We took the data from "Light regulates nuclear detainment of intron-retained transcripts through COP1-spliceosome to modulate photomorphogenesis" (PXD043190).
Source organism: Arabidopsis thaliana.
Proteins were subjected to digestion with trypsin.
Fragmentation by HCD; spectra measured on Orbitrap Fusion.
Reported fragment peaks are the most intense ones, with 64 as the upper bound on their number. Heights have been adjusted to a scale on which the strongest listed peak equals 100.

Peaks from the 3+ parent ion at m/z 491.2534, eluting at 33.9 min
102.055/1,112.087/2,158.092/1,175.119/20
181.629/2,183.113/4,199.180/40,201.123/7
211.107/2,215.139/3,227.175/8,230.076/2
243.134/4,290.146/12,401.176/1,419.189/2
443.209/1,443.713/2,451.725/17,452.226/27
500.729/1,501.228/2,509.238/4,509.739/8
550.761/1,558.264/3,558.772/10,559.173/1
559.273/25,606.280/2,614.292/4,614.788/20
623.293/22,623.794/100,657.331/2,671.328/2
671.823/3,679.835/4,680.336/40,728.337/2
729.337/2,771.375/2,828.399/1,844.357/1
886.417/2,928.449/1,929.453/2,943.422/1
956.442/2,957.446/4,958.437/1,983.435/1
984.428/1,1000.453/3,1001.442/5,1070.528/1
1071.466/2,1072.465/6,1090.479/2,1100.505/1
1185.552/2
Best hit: IIEVDNNVREDR (99%)
PTMs: none
Molecular formula: C60H102N20O23
Mass error: -2.9 ppm
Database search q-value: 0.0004
Stretches of unproven order: N6-R9
Peak labels:
102.055/1 "immonium E",112.087/2 "immonium R-NH3",158.092/1 "y1-NH3",175.119/20 "y1"
181.629/2 "?",183.113/4 "?",199.180/40 "a2",201.123/7 "?"
211.107/2 "?",215.139/3 "?",227.175/8 "b2",230.076/2 "?"
243.134/4 "?",290.146/12 "y2",401.176/1 "y3-H2O",419.189/2 "y3"
443.209/1 "y7-NH3++",443.713/2 "?",451.725/17 "y7++",452.226/27 "?"
500.729/1 "y8-NH3++",501.228/2 "?",509.238/4 "y8++",509.739/8 "?"
550.761/1 "?",558.264/3 "y4-NH3",558.772/10 "y9++",559.173/1 "?"
559.273/25 "?",606.280/2 "?",614.292/4 "y10-H2O++",614.788/20 "?"
623.293/22 "y10++",623.794/100 "?",657.331/2 "y5-NH3",671.328/2 "y11-NH3++"
671.823/3 "?",679.835/4 "y11++",680.336/40 "?",728.337/2 "?"
729.337/2 "?",771.375/2 "y6-NH3",828.399/1 "?",844.357/1 "?"
886.417/2 "?",928.449/1 "?",929.453/2 "?",943.422/1 "?"
956.442/2 "?",957.446/4 "?",958.437/1 "?",983.435/1 "?"
984.428/1 "?",1000.453/3 "?",1001.442/5 "?",1070.528/1 "?"
1071.466/2 "?",1072.465/6 "?",1090.479/2 "?",1100.505/1 "?"
1185.552/2 "?"